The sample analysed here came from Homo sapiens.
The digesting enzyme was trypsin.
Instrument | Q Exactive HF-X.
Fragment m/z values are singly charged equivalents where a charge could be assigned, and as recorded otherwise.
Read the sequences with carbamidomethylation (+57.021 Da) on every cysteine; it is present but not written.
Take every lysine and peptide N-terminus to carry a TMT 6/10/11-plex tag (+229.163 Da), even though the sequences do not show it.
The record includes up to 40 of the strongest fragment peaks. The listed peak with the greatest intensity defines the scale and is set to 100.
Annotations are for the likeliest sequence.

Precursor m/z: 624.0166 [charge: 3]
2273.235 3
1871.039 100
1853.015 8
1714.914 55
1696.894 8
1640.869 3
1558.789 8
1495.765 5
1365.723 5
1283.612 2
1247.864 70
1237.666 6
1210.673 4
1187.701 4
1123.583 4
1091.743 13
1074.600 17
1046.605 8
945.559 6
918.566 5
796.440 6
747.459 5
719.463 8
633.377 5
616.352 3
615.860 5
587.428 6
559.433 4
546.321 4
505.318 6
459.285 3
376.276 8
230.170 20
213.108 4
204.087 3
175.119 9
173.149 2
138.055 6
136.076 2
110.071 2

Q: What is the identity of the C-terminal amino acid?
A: Lysine [K].

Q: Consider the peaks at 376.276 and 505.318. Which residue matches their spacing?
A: Difference 129.042, in line with glutamate (E) (residue mass 129.043).

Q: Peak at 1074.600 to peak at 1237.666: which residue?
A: Spacing 163.066 -> tyrosine (Y), residue mass 163.063.

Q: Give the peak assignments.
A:
y1+ 376.276
y2+ 505.318
y3+ 633.377
y4+ 796.440
y7+ 1123.583
y8+ 1283.612
b1+ 587.428
b2+ 747.459
b4+ 945.559
b5+ 1074.600
b6+ 1237.666
b7+ 1365.723
y3-NH3+ 616.352
a1+ 559.433
a2+ 719.463
a5+ 1046.605
imm. Y 136.076
tag ion 230.170

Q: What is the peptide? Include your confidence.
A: KCPTEYQEK
Assignment confidence: 99%
Lower-ranked matches: -

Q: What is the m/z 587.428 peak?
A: m/z 587.428 corresponds to b1+, i.e. the first residue (K), charge 1+.

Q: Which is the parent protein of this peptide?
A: G-protein coupled receptor-associated protein LMBRD2 (LMBRD2, Q68DH5), residues 274 to 282.

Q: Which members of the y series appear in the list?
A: y1, y2, y3, y4, y7 and y8.

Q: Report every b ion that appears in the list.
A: b1, b2, b4, b5, b6 and b7.